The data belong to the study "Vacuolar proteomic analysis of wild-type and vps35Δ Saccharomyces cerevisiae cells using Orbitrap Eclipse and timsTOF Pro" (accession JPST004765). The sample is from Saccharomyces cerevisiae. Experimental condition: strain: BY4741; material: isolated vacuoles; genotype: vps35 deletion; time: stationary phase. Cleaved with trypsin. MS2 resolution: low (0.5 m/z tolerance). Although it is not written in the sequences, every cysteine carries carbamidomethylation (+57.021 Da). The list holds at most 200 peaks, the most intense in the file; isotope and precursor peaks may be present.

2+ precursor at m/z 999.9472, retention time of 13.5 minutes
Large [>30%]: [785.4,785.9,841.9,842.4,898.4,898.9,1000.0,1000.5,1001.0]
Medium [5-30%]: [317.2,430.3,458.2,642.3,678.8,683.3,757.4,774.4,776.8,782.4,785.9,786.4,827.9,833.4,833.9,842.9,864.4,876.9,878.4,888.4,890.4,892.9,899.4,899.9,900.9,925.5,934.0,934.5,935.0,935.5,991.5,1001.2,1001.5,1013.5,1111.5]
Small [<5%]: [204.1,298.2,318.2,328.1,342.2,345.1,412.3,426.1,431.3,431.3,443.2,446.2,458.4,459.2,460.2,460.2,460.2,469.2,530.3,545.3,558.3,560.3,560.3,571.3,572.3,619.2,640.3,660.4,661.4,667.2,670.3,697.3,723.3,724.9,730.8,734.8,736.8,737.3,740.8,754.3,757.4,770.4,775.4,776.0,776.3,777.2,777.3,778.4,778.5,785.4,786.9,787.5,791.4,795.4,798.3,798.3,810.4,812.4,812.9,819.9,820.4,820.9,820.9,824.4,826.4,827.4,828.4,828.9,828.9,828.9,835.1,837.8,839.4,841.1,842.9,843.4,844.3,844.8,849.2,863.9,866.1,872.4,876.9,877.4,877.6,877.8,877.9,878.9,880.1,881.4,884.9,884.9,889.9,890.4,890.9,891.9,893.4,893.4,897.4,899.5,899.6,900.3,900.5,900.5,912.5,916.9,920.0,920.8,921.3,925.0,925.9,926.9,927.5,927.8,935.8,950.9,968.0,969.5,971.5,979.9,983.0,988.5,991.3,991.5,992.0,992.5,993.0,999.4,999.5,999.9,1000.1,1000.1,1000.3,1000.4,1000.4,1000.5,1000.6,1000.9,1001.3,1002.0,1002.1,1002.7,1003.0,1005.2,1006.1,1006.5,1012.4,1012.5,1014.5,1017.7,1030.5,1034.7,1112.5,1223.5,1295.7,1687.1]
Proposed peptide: TLTDEHEADVNNDDIIAN, probability 0.99
Modified residues: none | Elemental formula: C81H127N23O36 | Error: -0.8 ppm | Taxon: Saccharomyces cerevisiae | Neutral mass: 1997.880 Da | Residues whose order the peaks leave open: T1-L2, D4-E5, E7-D9
Peak assignments:
y(2): 204.1
y(3): 317.2
y(4): 430.3
y(5): 545.3
y(6): 660.4
y(7): 774.4
y(8): 888.4
y(15)++: 842.4
y(16)++: 892.9
b(5): 560.3
b(6): 697.3
b(9): 1012.5
b(10): 1111.5
b(15)++: 841.9
b(16)++: 898.4
b(17)++: 934.0
y(4)-H2O: 412.3
y(6)-H2O: 642.3
y(7)-NH3: 757.4
y(9)-H2O: 969.5
b(3)-H2O: 298.2
a(7): 798.3
y(7) M+1: 775.4
b(10) M+1: 1112.5